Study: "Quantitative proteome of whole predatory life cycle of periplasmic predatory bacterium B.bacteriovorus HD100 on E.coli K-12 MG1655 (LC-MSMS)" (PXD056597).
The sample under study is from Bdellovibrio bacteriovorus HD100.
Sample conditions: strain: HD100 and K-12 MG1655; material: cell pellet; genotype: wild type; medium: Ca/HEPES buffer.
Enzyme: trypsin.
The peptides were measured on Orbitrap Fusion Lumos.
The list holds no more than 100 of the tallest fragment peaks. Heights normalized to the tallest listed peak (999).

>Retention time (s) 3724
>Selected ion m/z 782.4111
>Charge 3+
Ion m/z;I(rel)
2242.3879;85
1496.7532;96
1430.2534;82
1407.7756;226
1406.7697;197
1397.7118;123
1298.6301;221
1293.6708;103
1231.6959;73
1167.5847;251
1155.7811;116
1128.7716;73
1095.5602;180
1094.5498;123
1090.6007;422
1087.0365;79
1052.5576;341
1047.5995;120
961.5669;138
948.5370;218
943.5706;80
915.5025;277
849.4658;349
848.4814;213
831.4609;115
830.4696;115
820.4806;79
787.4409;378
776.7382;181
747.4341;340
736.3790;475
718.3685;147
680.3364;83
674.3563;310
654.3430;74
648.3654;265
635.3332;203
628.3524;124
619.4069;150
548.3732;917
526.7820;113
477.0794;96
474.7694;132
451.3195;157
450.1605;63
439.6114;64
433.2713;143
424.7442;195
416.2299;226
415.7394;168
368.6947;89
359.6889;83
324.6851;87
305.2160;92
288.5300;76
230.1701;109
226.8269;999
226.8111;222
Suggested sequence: [TMTpro]-DSGATIVVMDHQLSGVQQR [99%]
Mods: a TMTpro tag on the N-terminus
Formula: C92[13C]7H166N28[15N]2O33S
Precursor error: -0.6 ppm
Backbone bonds with an ion: 10 of 18
Protein: GTPase HflX (hflX, Q6MM17)
Taxon: Bdellovibrio bacteriovorus
Measured neutral mass: 2344.211 Da
Fragment ions:
| m/z | ion |
|---|---|
| 736.3790 | b5 |
| 787.4409 | y7 |
| 849.4658 | b6 |
| 1052.5576 | y9 |
| 674.3563 | y6 |
| 915.5025 | y8 |
| 1167.5847 | y10 |
| 1298.6301 | y11 |
| 948.5370 | b7 |
| 635.3332 | b4 |
| 776.7382 | parent-NH3^3 |
| 718.3685 | b5-H2O |
| 1397.7118 | y12 |
| 1047.5995 | b8 |
| 831.4609 | b6-H2O |
| 526.7820 | y9^2 |
| 1293.6708 | b10 |
| 1496.7532 | y13 |
| 305.2160 | whole tag |